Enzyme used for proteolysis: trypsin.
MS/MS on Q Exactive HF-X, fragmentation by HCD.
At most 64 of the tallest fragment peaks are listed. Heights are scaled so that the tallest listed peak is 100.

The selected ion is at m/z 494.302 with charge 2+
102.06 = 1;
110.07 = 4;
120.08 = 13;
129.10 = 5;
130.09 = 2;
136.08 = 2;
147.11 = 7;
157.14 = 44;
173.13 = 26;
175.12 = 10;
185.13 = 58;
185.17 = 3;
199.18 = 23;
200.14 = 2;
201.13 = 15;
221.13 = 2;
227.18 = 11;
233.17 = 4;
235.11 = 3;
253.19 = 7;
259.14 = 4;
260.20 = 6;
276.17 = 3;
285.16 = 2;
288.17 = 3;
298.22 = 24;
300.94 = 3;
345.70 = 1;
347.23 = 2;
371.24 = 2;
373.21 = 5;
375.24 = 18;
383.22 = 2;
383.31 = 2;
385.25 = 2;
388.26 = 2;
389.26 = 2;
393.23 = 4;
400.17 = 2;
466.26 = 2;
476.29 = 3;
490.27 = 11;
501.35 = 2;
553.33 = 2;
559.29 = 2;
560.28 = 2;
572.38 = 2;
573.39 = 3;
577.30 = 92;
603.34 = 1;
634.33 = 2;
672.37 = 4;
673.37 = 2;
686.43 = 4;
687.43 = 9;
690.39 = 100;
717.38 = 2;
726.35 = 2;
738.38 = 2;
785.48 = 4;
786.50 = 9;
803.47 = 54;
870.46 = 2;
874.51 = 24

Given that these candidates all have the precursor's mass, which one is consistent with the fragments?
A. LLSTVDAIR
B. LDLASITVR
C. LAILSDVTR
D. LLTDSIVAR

C = LAILSDVTR.

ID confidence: very strong, 99%
Identified fragments: 157.14 (a(2)+), 173.13 (int. LS-CO), 175.12 (y(1)+), 185.13 (b(2)+), 199.18 (int. IL-CO), 201.13 (int. LS), 227.18 (int. IL), 259.14 (y(2)-NH3+), 276.17 (y(2)+), 298.22 (b(3)+), 345.70 (y(6)++), 375.24 (y(3)+), 385.25 (int. AILS), 393.23 (y(7)-H2O++), 490.27 (y(4)+), 559.29 (y(5)-H2O+), 560.28 (y(5)-NH3+), 577.30 (y(5)+), 672.37 (y(6)-H2O+), 673.37 (y(6)-NH3+), 690.39 (y(6)+), 803.47 (y(7)+), 874.51 (y(8)+)